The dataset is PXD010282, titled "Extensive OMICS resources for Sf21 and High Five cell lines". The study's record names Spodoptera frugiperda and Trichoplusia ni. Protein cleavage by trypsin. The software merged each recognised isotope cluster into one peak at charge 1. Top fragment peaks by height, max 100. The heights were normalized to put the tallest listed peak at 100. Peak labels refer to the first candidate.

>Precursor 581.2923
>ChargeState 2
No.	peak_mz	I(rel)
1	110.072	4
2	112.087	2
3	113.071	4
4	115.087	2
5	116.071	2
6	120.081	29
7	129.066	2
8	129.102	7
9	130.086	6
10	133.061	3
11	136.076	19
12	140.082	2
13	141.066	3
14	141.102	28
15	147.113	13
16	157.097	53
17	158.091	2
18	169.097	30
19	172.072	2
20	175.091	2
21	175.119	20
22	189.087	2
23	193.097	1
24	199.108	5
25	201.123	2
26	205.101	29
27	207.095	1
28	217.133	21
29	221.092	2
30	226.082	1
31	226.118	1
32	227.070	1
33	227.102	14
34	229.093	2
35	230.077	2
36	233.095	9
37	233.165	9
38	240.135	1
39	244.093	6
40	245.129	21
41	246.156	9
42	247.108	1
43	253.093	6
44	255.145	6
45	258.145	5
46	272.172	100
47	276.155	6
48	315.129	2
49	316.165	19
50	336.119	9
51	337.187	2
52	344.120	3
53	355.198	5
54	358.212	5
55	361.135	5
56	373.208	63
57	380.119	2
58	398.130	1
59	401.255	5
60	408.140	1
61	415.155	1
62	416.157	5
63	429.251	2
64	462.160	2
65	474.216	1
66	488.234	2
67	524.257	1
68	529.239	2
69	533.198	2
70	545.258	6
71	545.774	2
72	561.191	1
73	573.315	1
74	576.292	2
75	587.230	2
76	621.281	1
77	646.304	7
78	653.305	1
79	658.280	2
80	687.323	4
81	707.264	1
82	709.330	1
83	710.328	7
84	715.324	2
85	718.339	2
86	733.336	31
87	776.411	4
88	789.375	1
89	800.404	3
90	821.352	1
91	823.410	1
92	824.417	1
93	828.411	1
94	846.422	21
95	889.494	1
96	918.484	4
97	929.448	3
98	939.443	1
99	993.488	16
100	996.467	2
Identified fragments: 147.113 = y1 +K | 276.155 = y2 +E | 373.208 = y3 +P | 488.234 = y4 +D | 545.258 = y5 +G | 646.304 = y6 +T | 733.336 = y7 +S | 846.422 = y8 +I | 993.488 = y9 +F | 545.774 = y10++ +P | 169.097 = b2 +AP | 316.165 = b3 +F | 429.251 = b4 +I | 789.375 = b8 | 129.102 = y1-H2O | 130.086 = y1-NH3 | 258.145 = y2-H2O | 355.198 = y3-H2O | 715.324 = y7-H2O | 828.411 = y8-H2O | 141.102 = a2 | 401.255 = a4 | 358.212 = int PFI | 361.135 = int STGD | 120.081 = imm. F
Peptide matches:
- APFISTGDPEK (99%)
Modified residues: none
Error: -1.1 ppm
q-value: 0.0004
Stretches of unproven order: none